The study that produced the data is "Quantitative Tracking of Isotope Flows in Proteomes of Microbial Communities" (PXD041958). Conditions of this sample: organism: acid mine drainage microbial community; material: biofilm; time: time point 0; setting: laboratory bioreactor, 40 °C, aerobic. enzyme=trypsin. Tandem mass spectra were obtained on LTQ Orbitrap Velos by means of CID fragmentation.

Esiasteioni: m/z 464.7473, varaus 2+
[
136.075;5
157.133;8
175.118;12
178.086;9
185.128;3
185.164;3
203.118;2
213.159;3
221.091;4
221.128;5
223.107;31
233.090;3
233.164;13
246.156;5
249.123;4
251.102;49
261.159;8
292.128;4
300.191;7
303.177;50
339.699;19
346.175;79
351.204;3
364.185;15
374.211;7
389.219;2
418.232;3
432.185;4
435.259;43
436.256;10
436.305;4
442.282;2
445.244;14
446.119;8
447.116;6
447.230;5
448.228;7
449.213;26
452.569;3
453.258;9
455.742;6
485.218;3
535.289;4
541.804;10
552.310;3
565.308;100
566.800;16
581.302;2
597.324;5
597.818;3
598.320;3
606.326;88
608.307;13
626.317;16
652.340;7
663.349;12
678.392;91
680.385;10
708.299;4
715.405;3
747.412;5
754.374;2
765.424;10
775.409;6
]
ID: YSIVYGAR (prob. 99%)
Calculated mass: 927.4814 Da
Share of listed intensity explained: 64%
Observed mass: 927.480 Da
Order taken from the database: V4-Y5
Peak identities: 136.08 -> imm Y; 175.12 -> y_1; 185.16 -> int. IV-CO; 213.16 -> int. IV; 221.09 -> int. YG; 223.11 -> a_2; 233.09 -> b_2-H2O; 246.16 -> y_2; 251.10 -> b_2; 292.13 -> int. YGA; 300.19 -> int. SIV; 303.18 -> y_3; 339.70 -> y_6²⁺; 346.18 -> b_3-H2O; 364.19 -> b_3; 374.21 -> y_7-H2O²⁺; 445.24 -> b_4-H2O; 448.23 -> y_4-H2O; 449.21 -> y_4-NH3; 455.74 -> parent-H2O²⁺; 565.31 -> y_5; 598.32 -> a_5; 608.31 -> b_5-H2O; 626.32 -> b_5; 678.39 -> y_6; 747.41 -> y_7-H2O; 754.37 -> b_7; 765.42 -> y_7